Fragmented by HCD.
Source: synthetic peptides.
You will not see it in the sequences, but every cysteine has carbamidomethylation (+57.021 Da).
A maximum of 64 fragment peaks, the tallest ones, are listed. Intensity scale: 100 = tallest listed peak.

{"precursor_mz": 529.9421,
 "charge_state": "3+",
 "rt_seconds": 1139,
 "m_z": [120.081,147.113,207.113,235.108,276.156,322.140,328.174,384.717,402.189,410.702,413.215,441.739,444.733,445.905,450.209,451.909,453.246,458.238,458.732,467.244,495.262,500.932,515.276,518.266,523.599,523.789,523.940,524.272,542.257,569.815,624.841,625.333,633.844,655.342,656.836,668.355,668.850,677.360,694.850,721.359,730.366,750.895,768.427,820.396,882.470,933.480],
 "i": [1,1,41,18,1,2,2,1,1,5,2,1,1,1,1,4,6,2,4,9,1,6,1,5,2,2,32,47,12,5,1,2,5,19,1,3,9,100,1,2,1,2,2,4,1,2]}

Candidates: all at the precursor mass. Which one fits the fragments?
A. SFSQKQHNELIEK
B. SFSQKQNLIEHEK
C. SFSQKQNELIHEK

Result: B, SFSQKQNLIEHEK. Matched b and y fragment ions: 12 for A, 24 for B and 18 for C.

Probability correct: 99%
Ions assigned: F immonium (120.081), y1 (147.113), y3^2 (207.113), b2 (235.108), y2 (276.156), b3 (322.140), y5^2 (328.174), y6^2 (384.717), b7-NH3^2 (402.189), b7^2 (410.702), y3 (413.215), y7^2 (441.739), y11^3 (451.909), b8-H2O^2 (458.238), b8-NH3^2 (458.732), b8^2 (467.244), y12^3 (500.932), b9-NH3^2 (515.276), b9^2 (523.789), precursor-H2O^3 (523.940), precursor-NH3^3 (524.272), y4 (542.257), y9^2 (569.815), y10-H2O^2 (624.841), y10-NH3^2 (625.333), y10^2 (633.844), y5 (655.342), b11^2 (656.836), y11-H2O^2 (668.355), y11-NH3^2 (668.850), y11^2 (677.360), b12^2 (721.359), y12^2 (750.895), y6 (768.427), b7 (820.396), y7 (882.470), b8 (933.480)